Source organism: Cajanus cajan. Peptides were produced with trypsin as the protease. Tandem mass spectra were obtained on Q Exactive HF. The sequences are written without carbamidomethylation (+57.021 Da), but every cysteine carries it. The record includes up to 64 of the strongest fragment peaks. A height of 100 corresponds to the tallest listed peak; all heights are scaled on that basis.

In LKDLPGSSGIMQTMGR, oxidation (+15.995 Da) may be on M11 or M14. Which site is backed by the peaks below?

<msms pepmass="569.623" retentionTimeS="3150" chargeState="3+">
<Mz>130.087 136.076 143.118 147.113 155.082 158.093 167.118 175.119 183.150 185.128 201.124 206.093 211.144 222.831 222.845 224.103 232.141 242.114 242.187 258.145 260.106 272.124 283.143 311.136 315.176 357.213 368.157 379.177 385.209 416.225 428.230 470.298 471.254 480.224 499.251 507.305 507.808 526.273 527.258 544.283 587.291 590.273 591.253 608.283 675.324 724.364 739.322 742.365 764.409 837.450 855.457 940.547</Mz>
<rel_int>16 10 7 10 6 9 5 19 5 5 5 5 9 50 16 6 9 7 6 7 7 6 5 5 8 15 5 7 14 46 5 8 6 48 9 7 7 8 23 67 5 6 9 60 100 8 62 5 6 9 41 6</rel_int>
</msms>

There is a fit between y3 at 379.177, y4 at 480.224 and y5 at 608.283 and M14, and none between y3 at 379.177, y4 at 480.224 and y5 at 608.283 and M11. It sits on M14: LKDLPGSSGIMQTM[Oxidation]GR.

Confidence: 0.99
Fragment ions: 175.119 = y1; 232.141 = y2; 379.177 = y3; 480.224 = y4; 608.283 = y5; 739.322 = y6; 242.187 = b2; 357.213 = b3; 470.298 = b4; 855.457 = b9; 428.230 = b9++; 158.093 = y1-NH3; 315.176 = y3-CH4SO; 416.225 = y4-CH4SO; 544.283 = y5-CH4SO; 590.273 = y5-H2O; 591.253 = y5-NH3; 675.324 = y6-CH4SO; 837.450 = b9-H2O; 224.103 = int. PGS-H2O; 242.114 = int. PGS; 258.145 = int. SGI; 499.251 = int. PGSSGI